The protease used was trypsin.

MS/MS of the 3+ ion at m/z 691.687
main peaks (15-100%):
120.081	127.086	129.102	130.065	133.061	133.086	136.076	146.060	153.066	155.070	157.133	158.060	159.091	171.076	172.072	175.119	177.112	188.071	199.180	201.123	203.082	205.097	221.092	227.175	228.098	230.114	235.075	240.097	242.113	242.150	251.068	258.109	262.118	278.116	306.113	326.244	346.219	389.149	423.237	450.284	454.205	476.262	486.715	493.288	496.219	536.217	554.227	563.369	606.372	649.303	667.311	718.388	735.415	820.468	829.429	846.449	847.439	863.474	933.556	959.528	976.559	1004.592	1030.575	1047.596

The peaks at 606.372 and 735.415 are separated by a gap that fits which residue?
The residue matching the gap of 129.043 is glutamate (E), residue mass 129.043.

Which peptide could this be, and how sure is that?
M(+15.99)SATFIGNSTAIQELFK(+43.01)R
Confidence: 90%

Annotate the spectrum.
y1 175.119
imm F 120.081
y6 863.474
y5 735.415
y4 606.372
y3 493.288
y6-NH3 846.449
b2 235.075
b6 667.311
b5-H2O 536.217
y7 976.559
y7-NH3 959.528
b4-H2O 389.149
b3 306.113
y5-NH3 718.388
b5 554.227
internal-QE 258.109
b6-H2O 649.303
b2-CH4SO 171.076
internal-GN 172.072
y3-NH3 476.262
internal-QE-CO 230.114
internal-IQ 242.150
b3-CH4SO 242.113
y8 1047.596
y2 346.219
y8-NH3 1030.575
y6-H2O^2 423.237
internal-QE-H2O 240.097
a3 278.116

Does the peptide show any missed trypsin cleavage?
Missed sites: 0.